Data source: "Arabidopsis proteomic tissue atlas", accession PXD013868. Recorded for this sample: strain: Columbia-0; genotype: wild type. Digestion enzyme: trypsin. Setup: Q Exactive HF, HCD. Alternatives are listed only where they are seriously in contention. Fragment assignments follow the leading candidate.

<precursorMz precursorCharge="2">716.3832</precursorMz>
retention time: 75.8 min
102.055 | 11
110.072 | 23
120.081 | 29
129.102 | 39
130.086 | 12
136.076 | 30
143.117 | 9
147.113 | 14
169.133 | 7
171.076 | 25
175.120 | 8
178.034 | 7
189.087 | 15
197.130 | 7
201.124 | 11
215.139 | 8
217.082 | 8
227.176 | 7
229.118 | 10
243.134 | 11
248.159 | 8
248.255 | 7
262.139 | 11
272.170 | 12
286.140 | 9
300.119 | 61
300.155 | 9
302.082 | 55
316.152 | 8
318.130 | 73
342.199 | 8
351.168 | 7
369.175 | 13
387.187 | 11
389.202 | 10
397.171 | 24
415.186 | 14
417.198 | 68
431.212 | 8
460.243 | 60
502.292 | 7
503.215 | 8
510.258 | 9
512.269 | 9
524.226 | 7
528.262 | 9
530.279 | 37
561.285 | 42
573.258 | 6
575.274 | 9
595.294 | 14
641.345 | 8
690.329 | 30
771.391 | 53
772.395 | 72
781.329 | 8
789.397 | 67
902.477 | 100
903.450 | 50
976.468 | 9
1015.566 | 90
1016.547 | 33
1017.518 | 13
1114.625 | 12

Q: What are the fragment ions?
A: 147.11 -> y1 | 262.14 -> y2 | 561.29 -> y5 | 690.33 -> y6 | 789.40 -> y7 | 902.48 -> y8 | 1015.57 -> y9 | 1114.63 -> y10 | 189.09 -> b2 | 318.13 -> b3 | 417.20 -> b4 | 530.28 -> b5 | 129.10 -> y1-H2O | 130.09 -> y1-NH3 | 771.39 -> y7-H2O | 171.08 -> b2-H2O | 300.12 -> b3-H2O | 512.27 -> b5-H2O | 389.20 -> a4 | 201.12 -> EV-CO internal | 215.14 -> EI-CO internal | 217.08 -> SE internal | 227.18 -> II internal | 229.12 -> EV internal | 243.13 -> EI internal | 286.14 -> VEG internal | 300.16 -> GEI internal | 316.15 -> SEV internal | 342.20 -> EVI internal | 102.06 -> immonium E

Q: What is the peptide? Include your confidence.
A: TSEVIIVEGEIDK (0.99)

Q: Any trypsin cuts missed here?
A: Zero missed sites.

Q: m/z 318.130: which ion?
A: The ion observed at m/z 318.130 is b3. It represents the first 3 residues (TSE), charge 1+.

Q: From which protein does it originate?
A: Twinkle homolog protein, chloroplastic/mitochondrial (At1g30680, B5X582), residues 279 to 291 (other genes whose proteins hold it: 2).

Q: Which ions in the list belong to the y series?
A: y1, y2, y5, y6, y7, y8, y9 and y10.